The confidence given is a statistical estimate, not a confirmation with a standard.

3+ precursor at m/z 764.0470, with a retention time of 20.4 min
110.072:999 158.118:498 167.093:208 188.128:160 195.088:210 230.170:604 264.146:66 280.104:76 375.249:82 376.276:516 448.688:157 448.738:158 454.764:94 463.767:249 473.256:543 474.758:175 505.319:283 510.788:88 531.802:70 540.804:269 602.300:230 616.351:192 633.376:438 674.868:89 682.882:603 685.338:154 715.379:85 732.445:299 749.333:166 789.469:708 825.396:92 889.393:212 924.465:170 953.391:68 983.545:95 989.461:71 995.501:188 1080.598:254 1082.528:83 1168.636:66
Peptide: (tmt)-QDEM(ox)M(ox)GVASPGHGVQEK(tmt) (high)
Modifications: a TMT 6/10/11-plex tag on the N-terminus, oxidation on M4, oxidation on M5 and a TMT 6/10/11-plex tag on K17; Chemical formula: C89[13C]8H158N24[15N]2O33S2; Calculated mass: 2289.1135 Da; Precursor error: +2.5 ppm; Cleavages seen: 12 of 16; Measured neutral mass: 2289.119 Da; Residues the ladder does not order: Q1-D2, M5-G6, V7-S9
Ion assignments: 110.07: imm H; 789.47: y5; 230.17: cleaved tag; 473.26: b2; 376.28: y1; 633.38: y3; 732.45: y4; 505.32: y2; 540.80: y8(2+); 1080.60: y8; 463.77: y6(2+); 602.30: b3; 889.39: b6-CH4SO; 195.09: internal GH; 167.09: internal GH-CO; 616.35: y3-NH3; 749.33: b4; 685.34: b4-CH4SO; 983.55: y7; 454.76: y6-H2O(2+); 531.80: y8-H2O(2+); 953.39: b6

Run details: The sample was obtained from Mus musculus. Conditions of this sample: strain: C57BL/6 background; material: tibialis anterior muscle; health: mixed: healthy and Duchenne muscular dystrophy models; time: 80 weeks of age; multiplexed genotypes: wild type, mdx, mdx52 (3 mice each); fraction: IEF fraction 59. The digestion used trypsin. The fragmentation method was HCD, and the measurements were made on Q Exactive.